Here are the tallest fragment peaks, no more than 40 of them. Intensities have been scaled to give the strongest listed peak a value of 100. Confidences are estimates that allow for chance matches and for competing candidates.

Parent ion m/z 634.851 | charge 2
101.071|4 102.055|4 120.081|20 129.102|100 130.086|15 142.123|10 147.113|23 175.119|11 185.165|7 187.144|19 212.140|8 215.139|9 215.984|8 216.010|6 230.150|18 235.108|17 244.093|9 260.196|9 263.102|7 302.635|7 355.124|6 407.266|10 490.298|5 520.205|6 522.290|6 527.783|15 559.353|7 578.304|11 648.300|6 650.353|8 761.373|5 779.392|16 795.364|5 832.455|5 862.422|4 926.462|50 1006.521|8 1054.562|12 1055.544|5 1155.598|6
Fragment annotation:
- y1, 147.113
- y2, 260.196
- y3, 407.266
- y4, 522.290
- y5, 650.353
- y6, 779.392
- y7, 926.462
- y8, 1054.562
- y8++, 527.783
- y9, 1155.598
- y9++, 578.304
- b2, 215.139
- b4, 490.298
- b7, 862.422
- y1-H2O, 129.102
- y1-NH3, 130.086
- y6-H2O, 761.373
- a2, 187.144
- int TK-H2O, 212.140
- int TK, 230.150
- int DF-CO, 235.108
- int QD, 244.093
- int DF, 263.102
- int FEQD, 520.205
- imm(Q), 101.071
- imm(E), 102.055
- imm(F), 120.081
Best hit: ITKFEQDFLK (secure)
Modifications: none | Theoretical neutral mass: 1267.6812 Da | Explained intensity: 82% | Cleavages seen: 9 of 9 | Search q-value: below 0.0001 | Organism: Echinococcus multilocularis | Neutral mass: 1267.687 Da | Residues whose order the peaks leave open: none

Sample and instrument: Organism: Echinococcus multilocularis. Sample conditions: material: metacestode vesicle tissue; method: nanoLC C18, Q Exactive, data-dependent label-free. Protein cleavage by trypsin. Note that fragmentation was by HCD.